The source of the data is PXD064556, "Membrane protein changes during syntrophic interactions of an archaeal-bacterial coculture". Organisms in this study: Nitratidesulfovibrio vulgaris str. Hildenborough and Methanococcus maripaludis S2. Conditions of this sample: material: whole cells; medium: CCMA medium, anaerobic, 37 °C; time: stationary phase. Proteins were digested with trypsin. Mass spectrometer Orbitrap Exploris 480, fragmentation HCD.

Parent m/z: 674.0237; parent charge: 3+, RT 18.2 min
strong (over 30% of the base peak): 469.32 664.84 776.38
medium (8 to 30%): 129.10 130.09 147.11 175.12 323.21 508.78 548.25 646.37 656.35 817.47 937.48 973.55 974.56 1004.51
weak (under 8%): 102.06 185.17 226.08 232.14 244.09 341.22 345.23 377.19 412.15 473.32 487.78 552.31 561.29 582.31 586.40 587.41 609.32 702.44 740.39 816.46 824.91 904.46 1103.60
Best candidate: VLYIERDDFREDPPKK
ID confidence: high, 90%
Not ruled out: none
PTMs: none | Formula: C91H142N24O28 | Intensity explained: 54% | Cleavages seen: 5 of 15 | Source protein: Glutamine--tRNA ligase (glnS, Q727A5) | Position in protein: 396-411 | Species: Nitratidesulfovibrio vulgaris
Interpreted peaks:
Imm-E 102.06
y1-18 129.10
y1-17 130.09
y1 147.11
a2 185.17
int(PPK) 323.21
y4 469.32
y8^2+ 508.78
int(DFRE) 548.25
b12^2+ 776.38
b13^2+ 824.91
y14^2+ 904.46
b15^2+ 937.48
b8 1004.51